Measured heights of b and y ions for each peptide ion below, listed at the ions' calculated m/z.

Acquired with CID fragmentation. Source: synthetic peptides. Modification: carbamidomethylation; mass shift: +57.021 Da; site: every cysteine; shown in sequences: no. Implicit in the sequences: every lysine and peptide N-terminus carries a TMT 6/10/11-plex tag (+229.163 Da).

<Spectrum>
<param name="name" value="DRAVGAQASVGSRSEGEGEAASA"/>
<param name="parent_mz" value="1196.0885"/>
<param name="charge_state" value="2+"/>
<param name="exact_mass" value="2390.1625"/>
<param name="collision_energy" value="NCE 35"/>
<x>345.1971 501.2982 664.8596 671.4038 728.4252 742.9102 786.4262 799.4623 832.3795 850.9475 879.4583 910.4245 927.5209 943.9796 972.4902 998.5580 1023.9936 1037.0116 1063.4651 1072.5302 1085.5901 1108.0487 1150.4971 1151.5647 1184.6584 1207.5186 1241.6799 1306.5869 1328.7120 1393.6190 1464.6561 1484.8131 1592.7147 1663.7518 1720.7733 1819.8417 1890.8788</x>
<ab>1.0 2.0 1.0 2.0 2.0 6.0 4.0 2.0 1.0 21.0 8.0 2.0 5.0 34.0 6.0 3.0 100.0 25.0 6.0 5.0 4.0 5.0 3.0 14.0 1.0 2.0 2.0 2.0 1.0 2.0 3.0 1.0 1.0 2.0 4.0 2.0 4.0</ab>
<assignment>"b1" "b2" "b12^2+" "b4" "b5" "b13^2+" "b14^2+" "b6" "y18^2+" "b15^2+" "b16^2+" "y20^2+" "b7" "b17^2+" "b18^2+" "b8" "y22^2+" "b19^2+" "y11" "b20^2+" "b9" "b21^2+" "y12" "b22^2+" "b10" "y13" "b11" "y14" "b12" "y15" "y16" "b13" "y17" "y18" "y19" "y20" "y21"</assignment>
</Spectrum>